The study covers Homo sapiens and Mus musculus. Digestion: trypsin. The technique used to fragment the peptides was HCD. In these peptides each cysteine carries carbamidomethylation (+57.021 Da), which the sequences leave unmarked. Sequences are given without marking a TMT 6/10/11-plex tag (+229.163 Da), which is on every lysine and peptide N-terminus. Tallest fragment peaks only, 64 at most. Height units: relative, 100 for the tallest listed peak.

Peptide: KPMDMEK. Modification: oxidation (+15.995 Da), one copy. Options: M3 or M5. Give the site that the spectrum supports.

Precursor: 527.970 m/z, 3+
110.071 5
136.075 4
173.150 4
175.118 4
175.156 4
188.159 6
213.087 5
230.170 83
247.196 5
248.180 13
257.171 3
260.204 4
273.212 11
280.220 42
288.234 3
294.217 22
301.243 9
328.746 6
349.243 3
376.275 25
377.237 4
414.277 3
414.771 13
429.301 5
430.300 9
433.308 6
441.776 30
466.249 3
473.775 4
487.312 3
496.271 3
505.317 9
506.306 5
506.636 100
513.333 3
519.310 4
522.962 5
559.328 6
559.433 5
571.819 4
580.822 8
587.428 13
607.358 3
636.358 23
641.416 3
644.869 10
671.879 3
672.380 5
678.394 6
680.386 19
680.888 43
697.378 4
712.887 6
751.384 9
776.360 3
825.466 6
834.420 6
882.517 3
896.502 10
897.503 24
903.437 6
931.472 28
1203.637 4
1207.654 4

It sits on M3: KPM[Oxidation]DMEK. M3, not M5, is consistent with b4²⁺ at 473.775, y3 at 636.358 and y4 at 751.384.

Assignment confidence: almost certain, 99%
Peak labels: 376.275 y1 | 505.317 y2 | 636.358 y3 | 751.384 y4 | 587.428 b1 | 294.217 b1²⁺ | 473.775 b4²⁺ | 487.312 y2-H2O | 834.420 y5-CH4SO | 931.472 y6-CH4SO | 559.433 a1 | 506.636 p-CH4SO³⁺ | 230.170 whole tag